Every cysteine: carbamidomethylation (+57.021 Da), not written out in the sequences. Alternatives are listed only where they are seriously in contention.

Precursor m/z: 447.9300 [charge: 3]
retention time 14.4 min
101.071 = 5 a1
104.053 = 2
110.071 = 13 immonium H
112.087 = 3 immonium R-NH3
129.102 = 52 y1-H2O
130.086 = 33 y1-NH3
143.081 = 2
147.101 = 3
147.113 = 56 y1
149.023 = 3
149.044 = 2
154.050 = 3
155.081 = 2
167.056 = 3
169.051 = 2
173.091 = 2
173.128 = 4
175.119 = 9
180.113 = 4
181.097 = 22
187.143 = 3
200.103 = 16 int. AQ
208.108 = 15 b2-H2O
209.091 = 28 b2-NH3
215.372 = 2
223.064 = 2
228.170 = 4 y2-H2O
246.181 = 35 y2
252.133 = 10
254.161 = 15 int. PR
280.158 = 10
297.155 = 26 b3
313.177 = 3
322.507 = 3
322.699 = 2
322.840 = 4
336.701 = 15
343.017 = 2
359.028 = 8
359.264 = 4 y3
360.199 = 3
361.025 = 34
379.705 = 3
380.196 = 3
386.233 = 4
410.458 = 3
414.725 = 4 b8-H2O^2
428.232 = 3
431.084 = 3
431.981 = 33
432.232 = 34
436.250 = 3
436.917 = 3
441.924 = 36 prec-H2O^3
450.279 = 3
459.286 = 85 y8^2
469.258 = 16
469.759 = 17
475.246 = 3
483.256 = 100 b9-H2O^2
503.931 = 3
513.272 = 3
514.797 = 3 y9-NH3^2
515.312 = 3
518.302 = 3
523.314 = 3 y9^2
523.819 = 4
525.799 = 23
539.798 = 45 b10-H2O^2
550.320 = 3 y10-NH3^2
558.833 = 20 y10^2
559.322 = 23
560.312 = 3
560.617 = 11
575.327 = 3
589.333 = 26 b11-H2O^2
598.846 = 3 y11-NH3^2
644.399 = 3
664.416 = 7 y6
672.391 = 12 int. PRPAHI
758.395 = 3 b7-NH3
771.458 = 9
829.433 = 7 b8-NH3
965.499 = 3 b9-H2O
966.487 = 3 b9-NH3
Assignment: QPAQPRPAHIVK
Reliability: 99%
Mods: none
Calculated monoisotopic mass: 1340.7677 Da
Share of listed intensity explained: 63%
Bonds covered: 7 of 11
Source protein: Large ribosomal subunit protein eL21 (100115144, A0A7M7LK22)
Organism: Nasonia vitripennis
Neutral mass: 1340.768 Da

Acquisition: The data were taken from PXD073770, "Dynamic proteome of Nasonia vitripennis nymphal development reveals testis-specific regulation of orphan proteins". Sample source (organism): Nasonia vitripennis. Proteolysis: trypsin. Data were collected on Q Exactive HF.